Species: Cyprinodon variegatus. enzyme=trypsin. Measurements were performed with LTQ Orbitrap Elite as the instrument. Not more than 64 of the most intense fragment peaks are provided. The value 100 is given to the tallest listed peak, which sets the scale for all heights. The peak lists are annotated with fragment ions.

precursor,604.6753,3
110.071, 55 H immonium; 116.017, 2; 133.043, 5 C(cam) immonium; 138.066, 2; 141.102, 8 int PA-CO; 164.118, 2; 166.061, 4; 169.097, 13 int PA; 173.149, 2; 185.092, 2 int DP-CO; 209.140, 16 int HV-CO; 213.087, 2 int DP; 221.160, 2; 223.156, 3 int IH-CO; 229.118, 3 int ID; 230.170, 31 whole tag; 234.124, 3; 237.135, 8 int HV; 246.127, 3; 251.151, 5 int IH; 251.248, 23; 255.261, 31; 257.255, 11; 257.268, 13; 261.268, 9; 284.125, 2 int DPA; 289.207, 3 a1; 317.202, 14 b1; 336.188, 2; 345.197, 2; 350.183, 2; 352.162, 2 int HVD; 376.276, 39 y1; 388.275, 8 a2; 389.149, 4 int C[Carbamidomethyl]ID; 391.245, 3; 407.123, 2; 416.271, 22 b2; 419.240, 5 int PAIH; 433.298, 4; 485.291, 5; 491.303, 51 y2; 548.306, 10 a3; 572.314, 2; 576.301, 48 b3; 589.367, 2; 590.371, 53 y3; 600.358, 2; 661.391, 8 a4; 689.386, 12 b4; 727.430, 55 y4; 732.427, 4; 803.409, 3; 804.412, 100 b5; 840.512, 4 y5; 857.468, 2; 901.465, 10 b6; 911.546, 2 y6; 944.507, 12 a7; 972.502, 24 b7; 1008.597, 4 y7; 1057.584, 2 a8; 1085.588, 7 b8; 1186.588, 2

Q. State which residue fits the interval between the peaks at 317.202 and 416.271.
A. It works out to 99.069, which fits valine (V) (residue mass 99.068).

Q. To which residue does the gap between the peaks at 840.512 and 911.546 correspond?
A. The interval measures 71.034 and matches alanine (A), residue mass 71.037.

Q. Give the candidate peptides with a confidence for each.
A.
  [TMT6plex]-SVC[Carbamidomethyl]IDPAIHVDK[TMT6plex] (99%)

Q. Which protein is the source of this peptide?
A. Fatty acid synthase (A0A3Q2DYF7), residues 1036 to 1047 (other genes whose proteins hold it: 1).